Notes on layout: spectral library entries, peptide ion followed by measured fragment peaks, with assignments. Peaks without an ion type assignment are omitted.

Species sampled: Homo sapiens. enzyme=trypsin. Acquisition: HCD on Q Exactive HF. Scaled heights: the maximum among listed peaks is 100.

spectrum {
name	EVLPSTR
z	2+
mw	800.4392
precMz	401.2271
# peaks
102.0554;2.8 = a1
175.1190;10.3 = y1
201.1234;42.7 = a2
211.1077;6.8 = b2-H2O
229.1183;18.0 = b2
230.6294;27.9 = y4++
259.1413;2.6 = y2-NH3
276.1671;3.2 = y2
346.1739;1.6 = y3-NH3
363.1986;18.2 = y3
442.2412;3.6 = y4-H2O
443.2243;6.5 = y4-NH3
460.2513;100.0 = y4
555.3284;1.2 = y5-H2O
556.3117;1.8 = y5-NH3
573.3359;24.0 = y5
}
Posterior probability: 0.99